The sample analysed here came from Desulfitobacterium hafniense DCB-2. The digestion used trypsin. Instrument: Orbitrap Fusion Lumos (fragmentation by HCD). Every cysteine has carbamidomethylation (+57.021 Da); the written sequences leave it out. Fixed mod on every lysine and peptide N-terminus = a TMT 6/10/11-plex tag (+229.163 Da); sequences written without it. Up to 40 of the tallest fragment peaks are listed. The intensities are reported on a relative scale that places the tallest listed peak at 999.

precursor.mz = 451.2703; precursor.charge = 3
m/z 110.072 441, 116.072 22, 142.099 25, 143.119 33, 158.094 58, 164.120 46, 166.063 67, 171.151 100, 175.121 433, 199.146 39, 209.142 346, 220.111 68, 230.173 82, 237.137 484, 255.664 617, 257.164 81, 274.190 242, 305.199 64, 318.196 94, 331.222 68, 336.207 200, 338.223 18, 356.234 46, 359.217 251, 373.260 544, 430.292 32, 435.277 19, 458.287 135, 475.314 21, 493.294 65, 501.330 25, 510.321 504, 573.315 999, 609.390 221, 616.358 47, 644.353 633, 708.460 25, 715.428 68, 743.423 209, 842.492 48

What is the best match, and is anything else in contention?
EVDAVVHVVR - 0.99

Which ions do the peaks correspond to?
110.072,immonium H
158.094,y1-17
171.151,int. VV-28
175.121,y1
199.146,int. VV
209.142,int. VH-28
230.173,intact tag
237.137,int. VH
255.664,y4(2+)
257.164,y2-17
274.190,y2
305.199,y5(2+)
331.222,a1
336.207,int. VVH
356.234,y3-17
359.217,b1
373.260,y3
430.292,a2
435.277,int. VVHV
458.287,b2
493.294,y4-17
510.321,y4
573.315,b3
609.390,y5
616.358,a4
644.353,b4
708.460,y6
715.428,a5
743.423,b5
842.492,b6

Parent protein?
Ribosome-binding ATPase YchF (ychF, B8G0J5), residues 96 to 105.

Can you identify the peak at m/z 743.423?
The ion b5 gives the peak at m/z 743.423; it corresponds to the first 5 residues (EVDAV), charge 1+.

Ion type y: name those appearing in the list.
y1, y2, y3, y4, y5 and y6.